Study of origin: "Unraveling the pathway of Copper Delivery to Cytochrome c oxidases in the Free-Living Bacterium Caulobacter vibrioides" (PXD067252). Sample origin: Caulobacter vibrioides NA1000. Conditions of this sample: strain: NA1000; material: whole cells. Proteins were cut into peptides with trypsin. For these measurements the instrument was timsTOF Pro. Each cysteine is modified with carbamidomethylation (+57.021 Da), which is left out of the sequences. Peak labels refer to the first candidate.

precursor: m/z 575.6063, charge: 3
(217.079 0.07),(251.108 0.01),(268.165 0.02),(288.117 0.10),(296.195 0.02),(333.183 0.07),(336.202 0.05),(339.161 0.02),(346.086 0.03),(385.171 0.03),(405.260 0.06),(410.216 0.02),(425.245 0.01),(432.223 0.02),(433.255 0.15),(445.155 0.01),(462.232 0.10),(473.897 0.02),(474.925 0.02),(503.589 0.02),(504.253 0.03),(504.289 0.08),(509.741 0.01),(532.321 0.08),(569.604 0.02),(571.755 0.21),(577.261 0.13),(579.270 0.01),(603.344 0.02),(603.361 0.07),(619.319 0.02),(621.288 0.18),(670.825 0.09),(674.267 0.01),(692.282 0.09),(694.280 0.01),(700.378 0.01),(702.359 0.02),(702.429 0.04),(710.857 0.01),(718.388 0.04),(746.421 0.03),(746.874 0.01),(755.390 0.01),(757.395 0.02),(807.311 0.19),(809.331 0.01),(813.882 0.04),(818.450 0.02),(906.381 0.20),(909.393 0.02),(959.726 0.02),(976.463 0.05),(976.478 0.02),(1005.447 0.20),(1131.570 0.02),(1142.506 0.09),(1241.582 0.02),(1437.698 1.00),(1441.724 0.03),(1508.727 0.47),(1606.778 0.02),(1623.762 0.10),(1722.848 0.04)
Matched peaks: 1437.698 = y(13); 1508.727 = y(14); 571.755 = y(10) 2+; 906.381 = y(8); 1005.447 = y(9); 807.311 = y(7); 621.288 = y(11) 2+; 433.255 = internal PVVH; 577.261 = y(5); 288.117 = b(3); 1623.762 = y(15); 462.232 = y(4); 1142.506 = y(10); 670.825 = y(12) 2+; 692.282 = y(6); 532.321 = internal PVVHV; 217.079 = b(2); 333.183 = y(3); 336.202 = internal VVH; 346.086 = internal DDD; 385.171 = b(4); 268.165 = internal APV; 569.604 = prec-H2O 3+; 702.359 = b(7)-H2O; 296.195 = internal PVV; 1241.582 = y(11); 410.216 = b(8) 2+; 445.155 = internal VDDD; 674.267 = y(6)-H2O
First choice: TDAPVVHVVDDDESAR (0.99)
Modified residues: none
Calculated monoisotopic mass: 1723.8013 Da
Share of listed intensity explained: 81%
Cleavages seen: 13 of 15
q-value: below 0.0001
Protein match: Two-component response regulator FixJ (fixJ, A0A0H3C6K9)
Position in protein: 2-17